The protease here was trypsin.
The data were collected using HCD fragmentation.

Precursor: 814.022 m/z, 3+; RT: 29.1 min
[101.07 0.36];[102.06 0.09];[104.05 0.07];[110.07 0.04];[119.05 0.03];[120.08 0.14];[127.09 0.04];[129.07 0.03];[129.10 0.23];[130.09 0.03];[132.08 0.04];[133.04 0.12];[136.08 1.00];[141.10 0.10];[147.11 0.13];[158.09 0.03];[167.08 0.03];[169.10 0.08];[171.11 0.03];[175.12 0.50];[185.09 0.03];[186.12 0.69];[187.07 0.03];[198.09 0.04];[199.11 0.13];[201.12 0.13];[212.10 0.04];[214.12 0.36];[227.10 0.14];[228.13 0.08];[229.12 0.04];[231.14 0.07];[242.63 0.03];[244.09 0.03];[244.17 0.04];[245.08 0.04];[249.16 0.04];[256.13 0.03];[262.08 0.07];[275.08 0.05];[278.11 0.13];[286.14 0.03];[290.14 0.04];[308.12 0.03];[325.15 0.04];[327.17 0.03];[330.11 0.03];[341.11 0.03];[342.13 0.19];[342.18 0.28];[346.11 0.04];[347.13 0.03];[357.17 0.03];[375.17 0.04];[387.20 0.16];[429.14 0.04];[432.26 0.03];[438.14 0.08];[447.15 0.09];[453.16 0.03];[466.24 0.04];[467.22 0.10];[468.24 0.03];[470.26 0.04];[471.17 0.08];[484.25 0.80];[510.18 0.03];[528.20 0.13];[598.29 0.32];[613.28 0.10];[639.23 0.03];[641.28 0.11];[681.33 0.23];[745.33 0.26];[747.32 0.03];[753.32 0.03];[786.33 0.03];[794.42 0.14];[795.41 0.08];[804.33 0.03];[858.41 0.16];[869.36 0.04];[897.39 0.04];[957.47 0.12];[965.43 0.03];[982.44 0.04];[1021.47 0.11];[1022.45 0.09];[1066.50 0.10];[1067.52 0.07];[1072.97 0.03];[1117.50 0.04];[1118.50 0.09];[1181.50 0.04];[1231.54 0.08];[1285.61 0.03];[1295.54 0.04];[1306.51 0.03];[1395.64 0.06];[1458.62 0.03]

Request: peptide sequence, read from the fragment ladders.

The precursor has m/z 814.022 and charge 3+, which gives a neutral mass of 2439.044 Da.

y series, reading in from the C-terminus, initial value water plus a proton (19.018):
y1 175.12: +156.10 = R
y2 290.14: +115.02 = D
y3 387.20: +97.06 = P
y4 484.25: +97.05 = P
y5 598.29: +114.04 = N
y6 745.33: +147.04 = M(+15.99)
y7 858.41: +113.08 = L/I
y8 1021.47: +163.06 = Y
y9 1181.50: +160.03 = C(+57.02)
y10 1295.54: +114.04 = N
y11 1458.62: +163.08 = Y
What is left from the last y ion to MH+: 981.43 = unidentified residues

Reading the b ions from the N-terminus, with a proton (1.007) as the start:
b2 214.12: +213.11 = a gap (could be G + R, or N + V, in either order)
b3 342.18: +128.06 = Q
b? 869.36: +527.18 = unidentified residues
b? 982.44: +113.08 = L/I

The steps fix <213.11>Q<527.18>LYNC(+57.02)YLM(+15.99)NPPDR, where a mass stands for residues that they leave open. Any L could be I.

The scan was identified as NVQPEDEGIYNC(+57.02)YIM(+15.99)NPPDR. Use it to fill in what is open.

213.11: NV, 213.111 by calculation
527.18: PEDEG, 527.186 by calculation
Whole peptide: calculated 2439.047 Da, measured 2439.044.

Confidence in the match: confident
Labelled peaks: 101.07 (immonium Q), 102.06 (immonium E), 104.05 (immonium M), 133.04 (immonium C(cam)), 136.08 (immonium Y), 158.09 (y1-NH3), 171.11 (internal GI), 175.12 (y1), 186.12 (a2), 187.07 (internal EG), 199.11 (internal PE-CO), 212.10 (internal NP), 214.12 (b2), 227.10 (internal PE), 228.13 (internal VQ), 242.63 (y4 2+), 245.08 (internal ED), 262.08 (internal M(+15.99)N), 275.08 (internal NC(+57.02)), 278.11 (internal YN), 290.14 (y2), 325.15 (b3-NH3), 342.13 (internal PED), 342.18 (b3), 375.17 (internal IM(+15.99)N), 387.20 (y3), 438.14 (internal YNC(+57.02)), 466.24 (y4-H2O), 467.22 (y4-NH3), 471.17 (internal PEDE), 484.25 (y4), 528.20 (internal PEDEG), 598.29 (y5), 641.28 (internal PEDEGI), 681.33 (y6-CH4SO), 745.33 (y6), 858.41 (y7), 869.36 (b8), 965.43 (b9-NH3), 982.44 (b9), 1021.47 (y8), 1117.50 (y9-CH4SO), 1181.50 (y9), 1231.54 (y10-CH4SO), 1295.54 (y10), 1458.62 (y11)